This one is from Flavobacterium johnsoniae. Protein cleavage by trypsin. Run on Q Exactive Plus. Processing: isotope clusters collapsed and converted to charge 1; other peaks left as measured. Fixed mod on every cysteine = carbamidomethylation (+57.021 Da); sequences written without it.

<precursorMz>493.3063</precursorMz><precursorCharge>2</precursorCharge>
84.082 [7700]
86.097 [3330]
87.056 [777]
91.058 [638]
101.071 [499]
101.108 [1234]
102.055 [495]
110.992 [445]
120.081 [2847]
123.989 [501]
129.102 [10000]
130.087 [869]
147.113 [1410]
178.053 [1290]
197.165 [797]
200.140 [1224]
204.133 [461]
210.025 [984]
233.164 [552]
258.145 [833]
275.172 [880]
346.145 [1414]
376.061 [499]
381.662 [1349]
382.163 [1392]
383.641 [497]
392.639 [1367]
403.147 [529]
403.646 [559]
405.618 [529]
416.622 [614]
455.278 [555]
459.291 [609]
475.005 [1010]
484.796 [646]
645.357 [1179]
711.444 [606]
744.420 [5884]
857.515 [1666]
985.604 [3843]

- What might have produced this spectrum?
  KLVGEALQK
Assignment confidence: near certain, 99%

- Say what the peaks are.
  y1 +K = 147.113; y2 +Q = 275.172; y4 +AL = 459.291; y6 +GE = 645.357; y7 +V = 744.420; y8 +L = 857.515; b7 = 711.444; y1-H2O = 129.102; y1-NH3 = 130.087; y2-NH3 = 258.145; a1 = 101.108; precursor-NH3^2 = 484.796; precursor = 985.604; Imm-K-NH3 = 84.082; Imm-L/I = 86.097; Imm-Q = 101.071; Imm-E = 102.055

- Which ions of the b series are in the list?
  b7.